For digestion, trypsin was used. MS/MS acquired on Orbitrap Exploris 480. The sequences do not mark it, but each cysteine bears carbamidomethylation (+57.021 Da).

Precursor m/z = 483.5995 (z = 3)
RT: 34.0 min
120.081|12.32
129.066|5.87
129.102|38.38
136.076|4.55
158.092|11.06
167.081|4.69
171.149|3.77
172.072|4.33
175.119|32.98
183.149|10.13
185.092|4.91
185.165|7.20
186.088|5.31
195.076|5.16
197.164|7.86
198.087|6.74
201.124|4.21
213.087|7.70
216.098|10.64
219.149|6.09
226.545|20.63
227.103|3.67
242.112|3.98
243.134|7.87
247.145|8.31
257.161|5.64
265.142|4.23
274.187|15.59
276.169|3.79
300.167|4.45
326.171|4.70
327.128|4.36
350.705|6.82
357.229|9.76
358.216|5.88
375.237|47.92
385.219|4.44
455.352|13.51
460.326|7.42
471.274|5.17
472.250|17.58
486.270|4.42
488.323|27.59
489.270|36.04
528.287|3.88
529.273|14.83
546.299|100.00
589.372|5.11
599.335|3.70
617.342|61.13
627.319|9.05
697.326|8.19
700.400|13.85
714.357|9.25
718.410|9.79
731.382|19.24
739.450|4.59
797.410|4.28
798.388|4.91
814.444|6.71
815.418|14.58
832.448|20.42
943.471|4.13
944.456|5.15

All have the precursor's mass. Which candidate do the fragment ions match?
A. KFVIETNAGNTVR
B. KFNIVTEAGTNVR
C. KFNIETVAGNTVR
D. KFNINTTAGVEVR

Candidate A: KFVIETNAGNTVR. Tally of matched b and y ions: 11 for A, 7 for B, 8 for C and 5 for D.

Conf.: confident, 99%
Annotation: 120.081: imm(F), 129.066: int. AG, 158.092: y1-NH3, 172.072: int. GN, 175.119: y1, 186.088: int. NA, 198.087: int. TN-H2O, 201.124: int. TV, 216.098: int. TN, 219.149: int. FV-CO, 243.134: int. IE, 247.145: int. FV, 257.161: y2-NH3, 265.142: y5-NH3^2, 274.187: y2, 276.169: b2, 300.167: y6-H2O^2, 350.705: b6-H2O^2, 357.229: b3-H2O, 358.216: b3-NH3, 375.237: b3, 460.326: a4, 471.274: y4-H2O, 472.250: y4-NH3, 488.323: b4, 489.270: y4, 528.287: y5-H2O, 529.273: y5-NH3, 546.299: y5, 599.335: y6-H2O, 617.342: y6, 700.400: b6-H2O, 714.357: y7-NH3, 718.410: b6, 731.382: y7, 814.444: b7-H2O, 815.418: b7-NH3, 832.448: b7, 943.471: b9-NH3, 944.456: y9-NH3